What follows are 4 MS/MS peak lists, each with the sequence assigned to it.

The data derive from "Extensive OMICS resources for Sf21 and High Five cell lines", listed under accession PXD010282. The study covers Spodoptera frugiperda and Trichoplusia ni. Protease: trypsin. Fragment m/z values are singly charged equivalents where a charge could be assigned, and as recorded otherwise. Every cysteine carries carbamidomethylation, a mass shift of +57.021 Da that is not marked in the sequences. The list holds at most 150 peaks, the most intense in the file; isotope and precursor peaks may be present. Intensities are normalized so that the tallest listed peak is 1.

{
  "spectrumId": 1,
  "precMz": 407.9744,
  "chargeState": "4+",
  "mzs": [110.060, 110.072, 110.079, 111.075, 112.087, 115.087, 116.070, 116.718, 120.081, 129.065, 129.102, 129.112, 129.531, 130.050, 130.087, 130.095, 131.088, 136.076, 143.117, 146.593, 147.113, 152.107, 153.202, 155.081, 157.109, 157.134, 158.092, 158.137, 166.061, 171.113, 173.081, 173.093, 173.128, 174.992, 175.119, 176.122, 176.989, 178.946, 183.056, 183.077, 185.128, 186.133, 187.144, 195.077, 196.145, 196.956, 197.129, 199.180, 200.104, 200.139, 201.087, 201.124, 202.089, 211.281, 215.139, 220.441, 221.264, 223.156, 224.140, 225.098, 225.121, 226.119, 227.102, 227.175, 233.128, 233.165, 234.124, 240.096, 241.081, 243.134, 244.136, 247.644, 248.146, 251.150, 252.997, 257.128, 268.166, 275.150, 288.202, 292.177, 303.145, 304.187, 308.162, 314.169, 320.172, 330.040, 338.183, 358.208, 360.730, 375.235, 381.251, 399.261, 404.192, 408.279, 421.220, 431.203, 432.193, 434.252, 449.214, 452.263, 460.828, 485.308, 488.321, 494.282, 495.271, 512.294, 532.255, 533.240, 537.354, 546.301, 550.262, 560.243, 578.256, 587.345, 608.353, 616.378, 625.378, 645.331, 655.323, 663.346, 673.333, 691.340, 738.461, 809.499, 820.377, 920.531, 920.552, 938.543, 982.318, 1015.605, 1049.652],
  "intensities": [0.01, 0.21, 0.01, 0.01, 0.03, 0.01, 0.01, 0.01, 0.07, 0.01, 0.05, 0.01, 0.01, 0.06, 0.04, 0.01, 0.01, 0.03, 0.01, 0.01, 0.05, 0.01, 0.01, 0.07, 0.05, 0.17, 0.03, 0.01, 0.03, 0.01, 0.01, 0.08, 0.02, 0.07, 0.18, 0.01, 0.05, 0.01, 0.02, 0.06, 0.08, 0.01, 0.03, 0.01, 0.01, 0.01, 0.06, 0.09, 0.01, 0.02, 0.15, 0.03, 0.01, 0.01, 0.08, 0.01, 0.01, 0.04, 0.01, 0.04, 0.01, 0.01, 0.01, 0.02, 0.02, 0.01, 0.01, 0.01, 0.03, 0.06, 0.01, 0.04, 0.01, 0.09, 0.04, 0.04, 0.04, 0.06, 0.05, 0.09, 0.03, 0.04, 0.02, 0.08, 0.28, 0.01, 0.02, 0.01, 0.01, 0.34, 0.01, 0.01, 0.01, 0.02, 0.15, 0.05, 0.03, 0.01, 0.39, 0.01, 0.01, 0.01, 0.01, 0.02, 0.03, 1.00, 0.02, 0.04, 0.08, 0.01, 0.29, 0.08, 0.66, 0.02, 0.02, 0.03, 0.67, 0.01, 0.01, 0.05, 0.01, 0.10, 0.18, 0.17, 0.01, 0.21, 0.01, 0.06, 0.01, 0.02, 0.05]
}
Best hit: RYEELEAIIHSLR
Reliability: 99%
Mods: none
Chemical formula: C72H117N21O22
Backbone bonds with an ion: 11 of 12
Fragment ions:
y1 +R: 175.119
y2 +L: 288.202
y3 +S: 375.235
y4 +H: 512.294
y5 +I: 625.378
y6 +I: 738.461
y7 +A: 809.499
y8 +E: 938.543
b2 +RY: 320.172
b3 +E: 449.214
b4 +E: 578.256
b5 +L: 691.340
b6 +E: 820.377
y1-H2O: 157.109
y1-NH3: 158.092
y3-NH3: 358.208
y4-H2O: 494.282
y4-NH3: 495.271
y4-H2O^2: 247.644
y5-NH3: 608.353
y5-H2O^2: 304.187
y6-H2O^2: 360.730
y8-H2O: 920.531
b2-NH3: 303.145
b3-H2O: 431.203
b4-H2O: 560.243
b5-H2O: 673.333
a1: 129.112
a2: 292.177
a3: 421.220
a4: 550.262
a5: 663.346
internal AI-CO: 157.134
internal EA-CO: 173.093
internal SL-CO: 173.128
internal EA-H2O: 183.077
internal AI: 185.128
internal II-CO: 199.180
internal EA: 201.087
internal SL: 201.124
internal EL-CO: 215.139
internal IH-CO: 223.156
internal HS: 225.098
internal EL-H2O: 225.121
internal II: 227.175
internal EL: 243.134
internal IH: 251.150
internal LEA: 314.169
internal IHS: 338.183
immonium H: 110.072
immonium R-NH3: 112.087
immonium Y: 136.076
immonium H isotope: 111.075
internal AI-CO isotope: 158.137
y1 isotope: 176.122
internal AI isotope: 186.133
internal EA isotope: 202.089
internal EL isotope: 244.136
y4-H2O^2 isotope: 248.146

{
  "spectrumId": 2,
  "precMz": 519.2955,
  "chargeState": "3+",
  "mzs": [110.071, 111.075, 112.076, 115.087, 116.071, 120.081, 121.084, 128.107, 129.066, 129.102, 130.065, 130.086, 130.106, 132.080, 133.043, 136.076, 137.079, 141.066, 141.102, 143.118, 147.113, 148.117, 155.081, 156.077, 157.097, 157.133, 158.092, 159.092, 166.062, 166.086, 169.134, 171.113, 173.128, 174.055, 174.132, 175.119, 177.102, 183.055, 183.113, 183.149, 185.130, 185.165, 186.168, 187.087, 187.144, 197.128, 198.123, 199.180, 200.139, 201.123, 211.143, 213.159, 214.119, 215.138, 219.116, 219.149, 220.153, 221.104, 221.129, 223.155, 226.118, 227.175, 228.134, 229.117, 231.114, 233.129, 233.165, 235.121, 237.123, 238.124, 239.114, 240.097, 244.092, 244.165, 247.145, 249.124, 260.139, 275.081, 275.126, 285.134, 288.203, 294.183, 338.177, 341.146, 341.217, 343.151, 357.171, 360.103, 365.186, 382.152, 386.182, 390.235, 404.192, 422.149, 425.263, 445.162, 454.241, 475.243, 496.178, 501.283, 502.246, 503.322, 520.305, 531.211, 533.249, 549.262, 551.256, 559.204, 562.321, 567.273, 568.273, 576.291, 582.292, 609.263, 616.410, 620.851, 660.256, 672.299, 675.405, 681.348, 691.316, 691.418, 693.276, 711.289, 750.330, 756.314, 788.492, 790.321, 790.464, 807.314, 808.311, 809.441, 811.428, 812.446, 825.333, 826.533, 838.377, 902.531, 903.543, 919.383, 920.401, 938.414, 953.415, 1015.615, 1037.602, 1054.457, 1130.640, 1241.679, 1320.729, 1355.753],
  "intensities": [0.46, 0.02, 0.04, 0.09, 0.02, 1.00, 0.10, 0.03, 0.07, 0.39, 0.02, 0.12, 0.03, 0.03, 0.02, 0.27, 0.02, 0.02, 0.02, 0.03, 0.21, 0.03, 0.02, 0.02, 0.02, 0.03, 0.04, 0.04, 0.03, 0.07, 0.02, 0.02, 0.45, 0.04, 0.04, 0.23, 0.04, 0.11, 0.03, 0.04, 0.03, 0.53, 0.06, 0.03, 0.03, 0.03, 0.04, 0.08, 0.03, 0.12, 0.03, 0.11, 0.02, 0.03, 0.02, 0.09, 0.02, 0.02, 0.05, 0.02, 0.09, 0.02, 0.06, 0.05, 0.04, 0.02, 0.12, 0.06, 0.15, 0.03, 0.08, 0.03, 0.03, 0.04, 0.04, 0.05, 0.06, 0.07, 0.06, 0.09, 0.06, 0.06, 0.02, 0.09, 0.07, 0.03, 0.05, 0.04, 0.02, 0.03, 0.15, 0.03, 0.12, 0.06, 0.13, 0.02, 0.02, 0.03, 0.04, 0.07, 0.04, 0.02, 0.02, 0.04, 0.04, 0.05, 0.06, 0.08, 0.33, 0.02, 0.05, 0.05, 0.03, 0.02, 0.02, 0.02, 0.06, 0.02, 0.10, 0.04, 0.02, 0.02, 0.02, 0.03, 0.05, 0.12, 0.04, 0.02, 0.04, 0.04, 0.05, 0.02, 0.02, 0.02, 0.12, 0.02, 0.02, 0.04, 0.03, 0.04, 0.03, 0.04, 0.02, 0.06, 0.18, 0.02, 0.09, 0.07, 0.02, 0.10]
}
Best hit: SLPQDLNLIHHLR
Reliability: 99%
Mods: none
Chemical formula: C69H114N22O19
Backbone bonds with an ion: 10 of 12
Fragment ions:
y1 +R: 175.119
y2 +L: 288.203
y3 +H: 425.263
y4 +H: 562.321
y5 +I: 675.405
y6 +L: 788.492
y7 +N: 902.531
y8 +L: 1015.615
y9 +D: 1130.640
y11 +PQ: 1355.753
b2 +SL: 201.123
y1-NH3: 158.092
y10-NH3: 1241.679
y10-H2O^2: 620.851
b2-H2O: 183.113
a2: 173.128
internal PQD: 341.146
internal LNL: 341.217
internal PQDLN: 568.273
immonium H: 110.071
immonium H isotope: 111.075
a2 isotope: 174.132

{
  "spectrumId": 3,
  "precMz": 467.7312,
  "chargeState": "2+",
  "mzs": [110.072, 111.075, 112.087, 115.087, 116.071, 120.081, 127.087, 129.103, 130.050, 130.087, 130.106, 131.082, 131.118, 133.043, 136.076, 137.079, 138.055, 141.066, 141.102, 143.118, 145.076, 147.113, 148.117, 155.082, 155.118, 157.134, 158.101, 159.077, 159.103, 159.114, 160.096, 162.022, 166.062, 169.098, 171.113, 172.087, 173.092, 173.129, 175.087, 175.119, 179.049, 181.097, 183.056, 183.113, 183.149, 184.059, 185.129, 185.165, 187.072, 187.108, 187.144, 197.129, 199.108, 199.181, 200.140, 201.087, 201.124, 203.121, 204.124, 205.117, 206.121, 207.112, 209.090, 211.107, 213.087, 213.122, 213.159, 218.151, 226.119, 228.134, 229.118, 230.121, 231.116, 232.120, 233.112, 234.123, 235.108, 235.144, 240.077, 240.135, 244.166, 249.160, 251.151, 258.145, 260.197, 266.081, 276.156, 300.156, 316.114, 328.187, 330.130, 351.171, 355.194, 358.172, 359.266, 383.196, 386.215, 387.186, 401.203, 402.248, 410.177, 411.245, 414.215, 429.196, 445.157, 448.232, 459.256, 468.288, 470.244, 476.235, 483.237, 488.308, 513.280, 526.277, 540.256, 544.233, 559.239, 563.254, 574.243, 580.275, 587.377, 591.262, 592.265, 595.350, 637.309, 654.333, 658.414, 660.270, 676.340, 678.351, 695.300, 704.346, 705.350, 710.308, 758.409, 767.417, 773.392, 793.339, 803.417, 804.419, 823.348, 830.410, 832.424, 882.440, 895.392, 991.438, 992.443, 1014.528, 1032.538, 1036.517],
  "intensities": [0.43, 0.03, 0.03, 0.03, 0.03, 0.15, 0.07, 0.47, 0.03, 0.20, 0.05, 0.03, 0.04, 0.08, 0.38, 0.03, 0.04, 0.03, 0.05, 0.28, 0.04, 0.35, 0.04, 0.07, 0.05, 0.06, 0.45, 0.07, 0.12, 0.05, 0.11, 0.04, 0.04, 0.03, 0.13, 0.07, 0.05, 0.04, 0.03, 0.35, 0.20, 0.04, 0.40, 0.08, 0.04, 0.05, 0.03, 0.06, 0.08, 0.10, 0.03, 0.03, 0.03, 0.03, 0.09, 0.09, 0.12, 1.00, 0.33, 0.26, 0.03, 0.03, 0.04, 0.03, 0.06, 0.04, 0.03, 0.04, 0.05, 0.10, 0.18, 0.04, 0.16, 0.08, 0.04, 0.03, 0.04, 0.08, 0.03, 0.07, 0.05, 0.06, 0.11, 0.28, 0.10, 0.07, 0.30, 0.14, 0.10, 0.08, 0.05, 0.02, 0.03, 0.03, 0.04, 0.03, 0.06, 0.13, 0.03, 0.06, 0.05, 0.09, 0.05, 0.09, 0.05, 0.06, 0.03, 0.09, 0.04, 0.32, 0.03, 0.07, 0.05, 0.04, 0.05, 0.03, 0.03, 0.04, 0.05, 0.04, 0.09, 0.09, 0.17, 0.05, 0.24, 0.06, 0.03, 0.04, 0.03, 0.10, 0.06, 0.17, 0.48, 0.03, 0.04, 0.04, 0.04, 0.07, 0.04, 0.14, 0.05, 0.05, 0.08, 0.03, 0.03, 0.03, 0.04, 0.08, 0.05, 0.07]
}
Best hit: MVLDAEEK
Reliability: 99%
Mods: none
Chemical formula: C39H67N9O15S
Backbone bonds with an ion: 6 of 7
Fragment ions:
y1 +K: 147.113
y2 +E: 276.156
y4 +AE: 476.235
y5 +D: 591.262
y6 +L: 704.346
y7 +V: 803.417
b2 +MV: 231.116
y1-H2O: 129.103
y1-NH3: 130.087
y2-H2O: 258.145
y3-H2O: 387.186
a2: 203.121
internal LDA: 300.156
internal DAE: 316.114
internal VLD: 328.187
internal AEE: 330.130
internal LDAE: 429.196
internal DAEE: 445.157
y1-H2O isotope: 130.106
y1 isotope: 148.117
a2 isotope: 204.124

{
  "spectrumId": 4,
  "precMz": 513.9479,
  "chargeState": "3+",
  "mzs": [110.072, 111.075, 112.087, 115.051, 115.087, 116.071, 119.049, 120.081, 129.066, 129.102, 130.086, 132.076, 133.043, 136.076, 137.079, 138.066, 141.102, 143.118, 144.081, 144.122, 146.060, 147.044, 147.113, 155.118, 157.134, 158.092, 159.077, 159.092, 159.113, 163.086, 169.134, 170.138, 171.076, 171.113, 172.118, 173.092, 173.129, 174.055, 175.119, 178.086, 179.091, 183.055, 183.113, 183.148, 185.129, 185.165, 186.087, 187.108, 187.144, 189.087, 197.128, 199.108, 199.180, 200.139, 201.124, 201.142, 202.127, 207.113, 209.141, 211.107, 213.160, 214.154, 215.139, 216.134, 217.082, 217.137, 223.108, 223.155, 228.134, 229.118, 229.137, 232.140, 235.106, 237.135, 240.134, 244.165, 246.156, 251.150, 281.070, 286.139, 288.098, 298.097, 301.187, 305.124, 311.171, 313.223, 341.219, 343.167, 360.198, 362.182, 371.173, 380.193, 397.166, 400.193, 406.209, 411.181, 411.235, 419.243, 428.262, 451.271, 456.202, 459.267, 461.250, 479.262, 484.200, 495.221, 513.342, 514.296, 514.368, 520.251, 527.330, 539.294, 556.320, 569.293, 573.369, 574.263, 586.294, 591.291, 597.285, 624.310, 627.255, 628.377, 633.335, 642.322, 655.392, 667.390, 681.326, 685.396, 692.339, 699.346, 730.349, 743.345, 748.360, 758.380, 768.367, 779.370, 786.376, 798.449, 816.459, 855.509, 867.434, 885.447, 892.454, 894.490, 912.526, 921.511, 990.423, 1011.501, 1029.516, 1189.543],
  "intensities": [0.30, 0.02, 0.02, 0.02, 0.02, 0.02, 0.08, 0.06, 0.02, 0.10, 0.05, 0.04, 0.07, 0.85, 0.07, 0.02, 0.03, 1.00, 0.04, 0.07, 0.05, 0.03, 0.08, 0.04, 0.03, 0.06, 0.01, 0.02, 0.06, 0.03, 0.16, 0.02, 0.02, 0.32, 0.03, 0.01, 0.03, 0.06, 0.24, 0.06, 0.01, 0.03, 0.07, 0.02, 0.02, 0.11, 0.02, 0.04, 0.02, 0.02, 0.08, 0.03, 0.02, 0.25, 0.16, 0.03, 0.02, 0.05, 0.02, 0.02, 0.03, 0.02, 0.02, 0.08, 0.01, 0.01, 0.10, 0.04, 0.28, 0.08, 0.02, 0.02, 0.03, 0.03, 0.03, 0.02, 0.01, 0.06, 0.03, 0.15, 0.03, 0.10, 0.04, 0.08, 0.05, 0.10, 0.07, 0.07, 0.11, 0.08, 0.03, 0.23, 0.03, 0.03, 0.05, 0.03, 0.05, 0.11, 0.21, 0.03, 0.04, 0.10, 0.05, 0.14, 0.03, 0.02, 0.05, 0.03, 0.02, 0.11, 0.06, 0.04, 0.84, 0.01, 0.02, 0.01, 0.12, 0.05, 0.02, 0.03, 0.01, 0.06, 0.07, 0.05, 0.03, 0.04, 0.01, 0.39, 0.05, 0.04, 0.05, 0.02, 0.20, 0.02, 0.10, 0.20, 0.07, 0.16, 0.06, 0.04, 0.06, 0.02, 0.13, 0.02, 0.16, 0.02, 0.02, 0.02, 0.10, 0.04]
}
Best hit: ELHVYGSVVPVNAR
Reliability: 99%
Mods: none
Chemical formula: C69H110N20O20
Backbone bonds with an ion: 11 of 13
Fragment ions:
y1 +R: 175.119
y2 +A: 246.156
y3 +N: 360.198
y4 +V: 459.267
y5 +P: 556.320
y6 +V: 655.392
b3 +ELH: 380.193
b4 +V: 479.262
b4^2: 240.134
b5 +Y: 642.322
b6 +G: 699.346
b7 +S: 786.376
b8 +V: 885.447
y1-NH3: 158.092
y5-NH3: 539.294
b3-H2O: 362.182
b4-H2O: 461.250
b5-H2O: 624.310
b7-H2O: 768.367
b8-H2O: 867.434
a2: 215.139
a7: 758.380
internal PVN: 311.171
immonium H: 110.072
immonium R-NH3: 112.087
immonium Y: 136.076
immonium H isotope: 111.075
immonium Y isotope: 137.079